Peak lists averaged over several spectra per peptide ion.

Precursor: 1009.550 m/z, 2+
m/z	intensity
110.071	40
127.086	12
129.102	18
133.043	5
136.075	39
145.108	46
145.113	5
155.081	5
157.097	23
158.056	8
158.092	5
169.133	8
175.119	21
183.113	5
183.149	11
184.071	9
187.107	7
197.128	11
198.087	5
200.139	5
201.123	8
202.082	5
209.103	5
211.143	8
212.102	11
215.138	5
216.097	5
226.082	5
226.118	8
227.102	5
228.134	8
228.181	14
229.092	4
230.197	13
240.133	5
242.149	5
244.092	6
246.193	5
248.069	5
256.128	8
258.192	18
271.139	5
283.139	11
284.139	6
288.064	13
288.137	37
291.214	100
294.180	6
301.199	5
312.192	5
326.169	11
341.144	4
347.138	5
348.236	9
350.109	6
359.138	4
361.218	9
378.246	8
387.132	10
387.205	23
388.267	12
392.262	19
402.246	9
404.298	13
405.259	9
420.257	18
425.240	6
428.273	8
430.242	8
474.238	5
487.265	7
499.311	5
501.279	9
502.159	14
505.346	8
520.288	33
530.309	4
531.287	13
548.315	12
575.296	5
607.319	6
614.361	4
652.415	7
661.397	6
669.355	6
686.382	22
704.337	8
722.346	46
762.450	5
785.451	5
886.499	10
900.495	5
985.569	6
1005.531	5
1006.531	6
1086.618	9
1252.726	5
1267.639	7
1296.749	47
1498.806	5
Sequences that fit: {"(+144.10)-LFDSDPITVTVPVEVSR": "very high"}
Order not shown by the fragments: P6-I7, P12-E14, V15-S16
Annotation:
1296.749,y12
145.108,whole tag
722.346,b5
520.288,b3
686.382,y6
175.119,y1
258.192,b1
230.197,a1
326.169,internal DPI
886.499,y8
361.218,y3
405.259,b2
1086.618,y10
704.337,b5-H2O
425.240,internal VPVE
607.319,b4
669.355,y6-NH3
985.569,y9
294.180,internal PIT-H2O
158.092,y1-NH3
785.451,y7
312.192,internal PIT
1498.806,y14

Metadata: The sample originates from Plasmodium falciparum. Fragmentation by HCD.